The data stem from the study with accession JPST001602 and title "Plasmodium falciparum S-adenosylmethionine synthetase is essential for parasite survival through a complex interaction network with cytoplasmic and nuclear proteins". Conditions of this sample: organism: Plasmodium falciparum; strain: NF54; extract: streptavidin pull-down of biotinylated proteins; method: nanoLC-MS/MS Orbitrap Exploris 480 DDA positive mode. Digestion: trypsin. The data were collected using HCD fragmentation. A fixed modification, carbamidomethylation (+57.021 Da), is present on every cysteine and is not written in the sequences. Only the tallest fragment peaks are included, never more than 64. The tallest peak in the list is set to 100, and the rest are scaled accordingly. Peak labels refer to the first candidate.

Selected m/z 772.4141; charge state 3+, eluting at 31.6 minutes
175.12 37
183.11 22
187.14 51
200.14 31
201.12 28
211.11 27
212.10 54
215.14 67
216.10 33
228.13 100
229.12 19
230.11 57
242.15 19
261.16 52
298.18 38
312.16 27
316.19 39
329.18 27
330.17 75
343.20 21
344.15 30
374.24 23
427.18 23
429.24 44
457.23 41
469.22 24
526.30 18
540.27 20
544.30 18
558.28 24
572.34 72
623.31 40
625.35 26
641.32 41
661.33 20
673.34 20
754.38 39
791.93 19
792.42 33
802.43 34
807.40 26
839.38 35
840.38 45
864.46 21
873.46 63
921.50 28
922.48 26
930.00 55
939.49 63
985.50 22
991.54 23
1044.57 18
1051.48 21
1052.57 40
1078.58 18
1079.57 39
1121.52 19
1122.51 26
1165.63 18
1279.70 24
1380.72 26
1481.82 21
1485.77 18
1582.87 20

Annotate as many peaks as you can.
- 261.16: y2 +NK
- 374.24: y3 +L
- 572.34: y5 +PT
- 802.43: y7 +TE
- 939.49: y8 +H
- 1052.57: y9 +L
- 1279.70: y11 +NL
- 1380.72: y12 +T
- 1481.82: y13 +T
- 1582.87: y14 +T
- 791.93: y14(2+)
- 873.46: y15(2+) +Y
- 930.00: y16(2+) +L
- 1044.57: y18(2+) +TQ
- 228.13: b2 +IN
- 329.18: b3 +T
- 457.23: b4 +Q
- 922.48: y8-NH3
- 864.46: y15-H2O(2+)
- 921.50: y16-NH3(2+)
- 985.50: y17-NH3(2+)
- 211.11: b2-NH3
- 312.16: b3-NH3
- 200.14: a2
- 187.14: int TL-CO
- 212.10: int TQ-H2O
- 215.14: int TL
- 216.10: int NT
- 230.11: int TQ
- 242.15: int QL
- 343.20: int TQL

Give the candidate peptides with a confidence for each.
INTQLYTTTNLLHTEPTLNK
Conf.: almost certain
Close rivals: -

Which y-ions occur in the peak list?
y2, y3, y5, y7, y8, y9, y11, y12, y13, y14, y15, y16 and y18.

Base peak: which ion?
The signal at m/z 228.13 corresponds to b2, namely the first 2 residues (IN), charge 1+.